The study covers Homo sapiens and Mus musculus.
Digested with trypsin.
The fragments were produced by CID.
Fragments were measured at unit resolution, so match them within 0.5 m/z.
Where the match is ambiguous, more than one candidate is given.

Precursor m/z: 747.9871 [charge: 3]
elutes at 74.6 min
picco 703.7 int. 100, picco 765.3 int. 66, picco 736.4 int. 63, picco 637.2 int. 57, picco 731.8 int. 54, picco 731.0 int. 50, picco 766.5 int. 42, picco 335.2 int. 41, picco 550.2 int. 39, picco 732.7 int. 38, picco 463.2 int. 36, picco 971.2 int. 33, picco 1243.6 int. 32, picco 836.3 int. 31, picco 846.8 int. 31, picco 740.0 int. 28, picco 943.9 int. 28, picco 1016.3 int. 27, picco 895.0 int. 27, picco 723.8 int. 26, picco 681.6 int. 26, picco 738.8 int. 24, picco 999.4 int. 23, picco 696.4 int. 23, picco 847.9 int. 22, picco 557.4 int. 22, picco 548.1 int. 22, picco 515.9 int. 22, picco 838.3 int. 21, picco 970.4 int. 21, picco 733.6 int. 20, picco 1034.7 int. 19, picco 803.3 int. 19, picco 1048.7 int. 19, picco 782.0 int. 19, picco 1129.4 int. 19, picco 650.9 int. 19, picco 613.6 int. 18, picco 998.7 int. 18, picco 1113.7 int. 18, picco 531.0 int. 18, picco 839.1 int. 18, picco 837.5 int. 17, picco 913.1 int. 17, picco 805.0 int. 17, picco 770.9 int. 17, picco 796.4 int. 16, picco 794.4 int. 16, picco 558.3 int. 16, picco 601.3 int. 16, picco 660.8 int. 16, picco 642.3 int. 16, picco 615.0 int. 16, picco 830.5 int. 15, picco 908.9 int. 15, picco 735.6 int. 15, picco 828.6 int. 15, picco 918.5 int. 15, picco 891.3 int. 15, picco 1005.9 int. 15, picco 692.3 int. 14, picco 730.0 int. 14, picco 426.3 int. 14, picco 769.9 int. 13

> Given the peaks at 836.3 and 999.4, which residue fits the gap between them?
The distance between the peaks is 163.1, which fits the residue mass of tyrosine (Y), 163.1.

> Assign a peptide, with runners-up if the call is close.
{"NGMNMSFSFLNYAQSSQC[Carbamidomethyl]R": "very strong"}

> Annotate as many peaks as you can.
b12++ (703.7) | y6 (765.3) | y5 (637.2) | y12++ (731.0) | y6 iso1 (766.5) | y2 (335.2) | y4 (550.2) | y3 (463.2) | b11 (1243.6) | y7 (836.3) | b15++ (846.8) | b9 (1016.3) | y8 (999.4) | y9++ (557.4) | b5 (548.1) | y16++ (970.4) | b18++ (1034.7) | b14++ (803.3) | b10 (1129.4) | y7 iso1 (837.5) | b14-H2O++ (794.4)